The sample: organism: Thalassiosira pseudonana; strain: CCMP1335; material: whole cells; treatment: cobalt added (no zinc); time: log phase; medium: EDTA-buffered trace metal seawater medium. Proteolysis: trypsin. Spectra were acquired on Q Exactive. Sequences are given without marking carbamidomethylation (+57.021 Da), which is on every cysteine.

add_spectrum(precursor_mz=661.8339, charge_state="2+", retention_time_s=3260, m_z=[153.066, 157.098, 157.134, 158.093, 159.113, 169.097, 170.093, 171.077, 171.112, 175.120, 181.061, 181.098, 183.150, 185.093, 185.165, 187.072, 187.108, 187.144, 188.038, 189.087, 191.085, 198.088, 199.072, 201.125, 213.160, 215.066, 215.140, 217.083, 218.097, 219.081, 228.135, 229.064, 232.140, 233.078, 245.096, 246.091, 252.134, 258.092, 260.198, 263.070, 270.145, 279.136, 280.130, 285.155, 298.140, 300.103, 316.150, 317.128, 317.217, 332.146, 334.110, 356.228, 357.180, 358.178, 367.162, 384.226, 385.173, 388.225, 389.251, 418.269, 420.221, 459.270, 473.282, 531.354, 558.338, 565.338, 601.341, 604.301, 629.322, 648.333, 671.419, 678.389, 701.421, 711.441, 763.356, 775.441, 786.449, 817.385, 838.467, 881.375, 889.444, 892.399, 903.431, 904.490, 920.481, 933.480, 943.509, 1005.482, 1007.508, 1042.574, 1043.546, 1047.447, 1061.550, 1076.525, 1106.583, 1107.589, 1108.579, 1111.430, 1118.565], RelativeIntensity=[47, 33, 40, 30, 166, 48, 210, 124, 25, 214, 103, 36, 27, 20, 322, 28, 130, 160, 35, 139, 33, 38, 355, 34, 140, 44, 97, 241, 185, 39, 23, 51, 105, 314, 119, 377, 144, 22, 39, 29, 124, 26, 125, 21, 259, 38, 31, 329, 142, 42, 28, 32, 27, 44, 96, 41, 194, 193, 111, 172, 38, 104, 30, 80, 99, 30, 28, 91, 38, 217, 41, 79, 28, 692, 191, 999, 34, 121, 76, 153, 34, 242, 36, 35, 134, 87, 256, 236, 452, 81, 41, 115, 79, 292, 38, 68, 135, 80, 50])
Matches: no peptide assigned
Measured neutral mass: 1321.653 Da